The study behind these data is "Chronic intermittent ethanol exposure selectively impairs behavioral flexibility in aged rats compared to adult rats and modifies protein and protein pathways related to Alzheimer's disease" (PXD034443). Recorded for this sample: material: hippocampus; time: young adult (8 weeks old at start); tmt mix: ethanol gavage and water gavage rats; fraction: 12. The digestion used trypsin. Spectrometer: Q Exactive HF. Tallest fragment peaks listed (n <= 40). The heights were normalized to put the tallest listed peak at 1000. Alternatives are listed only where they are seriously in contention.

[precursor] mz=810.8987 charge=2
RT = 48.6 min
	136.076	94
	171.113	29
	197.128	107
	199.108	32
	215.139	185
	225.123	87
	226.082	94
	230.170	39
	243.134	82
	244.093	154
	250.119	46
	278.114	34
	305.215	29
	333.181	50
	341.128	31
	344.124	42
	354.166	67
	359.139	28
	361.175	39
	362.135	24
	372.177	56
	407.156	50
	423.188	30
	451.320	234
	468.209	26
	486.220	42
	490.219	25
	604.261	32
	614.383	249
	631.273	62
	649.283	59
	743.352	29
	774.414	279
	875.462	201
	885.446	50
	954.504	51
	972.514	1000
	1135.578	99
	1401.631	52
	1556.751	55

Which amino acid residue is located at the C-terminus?
Lysine, i.e. K.

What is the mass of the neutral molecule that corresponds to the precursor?
In daltons, 1619.783, from (m/z − 1.00728) × 2.

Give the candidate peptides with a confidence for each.
EIENYPTC(cam)YK(tmtpro) - 99%

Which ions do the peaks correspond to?
imm. Y (136.076), int. PT-CO (171.113), int. PT (199.108), a2 (215.139), b2-H2O (225.123), int. EN-H2O (226.082), b2 (243.134), int. EN (244.093), int. NY-CO (250.119), int. NY (278.114), tag ion (305.215), int. PTC(cam)-H2O (341.128), b3-H2O (354.166), int. PTC(cam) (359.139), b3 (372.177), int. ENY (407.156), y1 (451.320), b4-H2O (468.209), b4 (486.220), y2 (614.383), b5-H2O (631.273), b5 (649.283), y3 (774.414), y4 (875.462), y5-H2O (954.504), y5 (972.514), y6 (1135.578)

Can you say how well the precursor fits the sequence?
From the calculated m/z, 810.8986, an error of +0.2 ppm follows.